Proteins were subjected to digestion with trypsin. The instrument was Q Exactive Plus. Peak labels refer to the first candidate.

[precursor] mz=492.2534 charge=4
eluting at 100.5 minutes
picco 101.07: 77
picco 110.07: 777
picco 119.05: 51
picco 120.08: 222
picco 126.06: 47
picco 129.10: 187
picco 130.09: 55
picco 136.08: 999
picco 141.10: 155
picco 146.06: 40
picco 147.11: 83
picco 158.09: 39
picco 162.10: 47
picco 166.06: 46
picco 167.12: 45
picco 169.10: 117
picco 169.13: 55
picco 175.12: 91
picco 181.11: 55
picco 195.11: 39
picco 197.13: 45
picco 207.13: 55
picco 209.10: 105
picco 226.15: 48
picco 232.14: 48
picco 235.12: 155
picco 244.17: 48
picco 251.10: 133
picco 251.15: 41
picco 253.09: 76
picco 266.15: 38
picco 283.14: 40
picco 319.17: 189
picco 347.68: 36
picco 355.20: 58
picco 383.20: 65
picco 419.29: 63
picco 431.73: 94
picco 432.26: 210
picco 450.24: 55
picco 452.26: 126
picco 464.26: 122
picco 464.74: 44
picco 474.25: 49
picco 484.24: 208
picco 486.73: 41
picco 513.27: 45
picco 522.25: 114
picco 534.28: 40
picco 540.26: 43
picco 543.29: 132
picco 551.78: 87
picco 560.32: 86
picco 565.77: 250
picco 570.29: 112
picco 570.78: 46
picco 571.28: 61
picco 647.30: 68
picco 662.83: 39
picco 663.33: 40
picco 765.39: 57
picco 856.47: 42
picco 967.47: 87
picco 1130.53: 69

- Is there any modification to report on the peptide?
  No, none.

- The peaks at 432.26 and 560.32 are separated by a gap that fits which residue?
  The spacing of 128.06 matches glutamine (Q), whose residue mass is 128.06.

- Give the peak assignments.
  175.12 is y(1)+ +R | 232.14 is y(2)+ +G | 319.17 is y(3)+ +S | 432.26 is y(4)+ +L | 560.32 is y(5)+ +Q | 765.39 is y(12)++ | 253.09 is b(2)+ +DH | 967.47 is b(8)+ | 484.24 is b(8)++ | 1130.53 is b(9)+ +Y | 565.77 is b(9)++ | 647.30 is b(10)++ +Y | 158.09 is y(1)-NH3+ | 543.29 is y(5)-NH3+ | 181.11 is int. HA-CO | 209.10 is int. HA | 101.07 is immonium Q | 110.07 is immonium H | 136.08 is immonium Y

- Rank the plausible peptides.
  DHAIRPYNYYLQLSGR
Confidence: very high, 99%
Next best: -

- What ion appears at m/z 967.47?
  The signal at m/z 967.47 is annotated b(8)+: the first 8 residues (DHAIRPYN), charge 1+.

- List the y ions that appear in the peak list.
  y1, y2, y3, y4, y5 and y12.

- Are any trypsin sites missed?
  No missed sites.

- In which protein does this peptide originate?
  Uncharacterized protein (5564694, A0A6I8U8Z2), residues 623 to 638 (other genes whose proteins hold it: 1).